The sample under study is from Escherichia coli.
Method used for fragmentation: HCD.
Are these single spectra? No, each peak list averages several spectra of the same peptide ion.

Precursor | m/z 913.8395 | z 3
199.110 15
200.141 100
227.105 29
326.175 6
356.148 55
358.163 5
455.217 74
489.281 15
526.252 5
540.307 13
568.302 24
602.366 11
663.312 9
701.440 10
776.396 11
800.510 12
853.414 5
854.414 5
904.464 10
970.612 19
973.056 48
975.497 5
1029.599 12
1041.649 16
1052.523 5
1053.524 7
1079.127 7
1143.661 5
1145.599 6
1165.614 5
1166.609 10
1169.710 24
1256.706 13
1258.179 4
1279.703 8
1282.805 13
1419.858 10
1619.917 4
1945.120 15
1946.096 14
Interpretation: [Carbamidomethyl]-GLPEEVIPDLAEHLQAGIVVLGTVGR (probable); else GLPE[Carbamidomethyl]EVIPDLAEHLQAGIVVLGTVGR (unlikely)
Positional isomers that this scan does not fully resolve.
Intensity explained: 86%
Protein: Universal stress protein E (uspE, P0AAC0)
Organism: Escherichia coli
Order taken from the database: G1-L2, P3-E4, P8-L10, A11-E12, G17-I18, G22-R26
Matched peaks for the leading candidate:
* 489.28 = y5
* 602.37 = y6
* 701.44 = y7
* 800.51 = y8
* 970.61 = y10
* 1041.65 = y11
* 1169.71 = y12
* 1282.81 = y13
* 1419.86 = y14
* 1619.92 = y16
* 1945.12 = y19
* 973.06 = y19++
* 1029.60 = y20++
* 1079.13 = y21++
* 1143.66 = y22++
* 1256.71 = y24++
* 200.14 = a2
* 199.11 = internal PE-CO
* 227.11 = internal PE
* 326.18 = internal IPD
* 356.15 = internal PEE
* 358.16 = internal EEV
* 455.22 = internal PEEV
* 526.25 = internal PDLAE
* 568.30 = internal PEEVI
* 663.31 = internal PDLAEH
* 1946.10 = y19 isotope